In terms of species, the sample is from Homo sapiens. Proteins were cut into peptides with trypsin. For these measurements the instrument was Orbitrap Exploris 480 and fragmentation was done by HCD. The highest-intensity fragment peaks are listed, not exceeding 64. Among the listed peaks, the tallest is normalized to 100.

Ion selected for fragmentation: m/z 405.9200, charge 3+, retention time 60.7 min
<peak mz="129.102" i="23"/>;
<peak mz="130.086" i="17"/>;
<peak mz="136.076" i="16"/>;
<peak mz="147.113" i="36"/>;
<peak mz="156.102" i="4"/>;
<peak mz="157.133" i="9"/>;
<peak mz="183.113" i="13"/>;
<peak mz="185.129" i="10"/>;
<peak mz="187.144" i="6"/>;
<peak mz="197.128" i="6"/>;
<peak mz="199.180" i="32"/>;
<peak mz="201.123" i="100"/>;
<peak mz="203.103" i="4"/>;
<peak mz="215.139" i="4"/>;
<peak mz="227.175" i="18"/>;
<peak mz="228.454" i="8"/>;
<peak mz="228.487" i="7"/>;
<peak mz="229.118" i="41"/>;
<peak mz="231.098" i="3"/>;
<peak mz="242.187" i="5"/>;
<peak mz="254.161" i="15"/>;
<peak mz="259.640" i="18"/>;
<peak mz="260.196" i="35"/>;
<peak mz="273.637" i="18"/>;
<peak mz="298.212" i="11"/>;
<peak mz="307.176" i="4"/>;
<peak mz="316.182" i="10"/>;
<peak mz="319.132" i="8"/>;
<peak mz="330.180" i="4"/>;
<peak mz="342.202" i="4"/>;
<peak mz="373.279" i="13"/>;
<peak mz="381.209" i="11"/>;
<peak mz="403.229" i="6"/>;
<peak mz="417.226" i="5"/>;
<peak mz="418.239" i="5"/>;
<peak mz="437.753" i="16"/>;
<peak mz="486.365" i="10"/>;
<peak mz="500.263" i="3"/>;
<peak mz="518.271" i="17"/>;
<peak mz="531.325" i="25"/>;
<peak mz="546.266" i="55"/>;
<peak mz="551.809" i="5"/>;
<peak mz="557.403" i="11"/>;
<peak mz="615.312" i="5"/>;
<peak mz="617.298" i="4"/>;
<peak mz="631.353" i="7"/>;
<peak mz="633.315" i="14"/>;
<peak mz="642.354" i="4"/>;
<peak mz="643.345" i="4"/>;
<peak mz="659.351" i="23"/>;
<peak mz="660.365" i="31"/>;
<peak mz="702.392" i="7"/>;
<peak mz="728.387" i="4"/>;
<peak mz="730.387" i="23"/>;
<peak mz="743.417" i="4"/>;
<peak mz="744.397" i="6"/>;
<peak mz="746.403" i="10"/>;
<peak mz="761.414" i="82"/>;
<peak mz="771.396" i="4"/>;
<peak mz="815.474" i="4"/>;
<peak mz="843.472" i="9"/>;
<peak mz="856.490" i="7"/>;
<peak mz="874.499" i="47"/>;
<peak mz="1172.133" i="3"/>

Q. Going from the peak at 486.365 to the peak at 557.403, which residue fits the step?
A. Difference 71.038, in line with alanine (A) (residue mass 71.037).

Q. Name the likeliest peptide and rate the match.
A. PRYELALILK
Est. probability: 0.99

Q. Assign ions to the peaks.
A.
147.113 y1
260.196 y2
373.279 y3
187.144 y3 2+
486.365 y4
557.403 y5
254.161 b2
417.226 b3
546.266 b4
273.637 b4 2+
659.351 b5
330.180 b5 2+
730.387 b6
843.472 b7
129.102 y1-H2O
130.086 y1-NH3
242.187 y2-H2O
518.271 a4
631.353 a5
702.392 a6
815.474 a7
298.212 internal LAL
136.076 immonium Y
Further peaks fit a co-eluting peptide: IDILTELRDK (3+, m/z 405.90): b2 229.118, b3 342.202, y3 418.239, y4 531.325, y5 660.365, y6 761.414, y7 874.499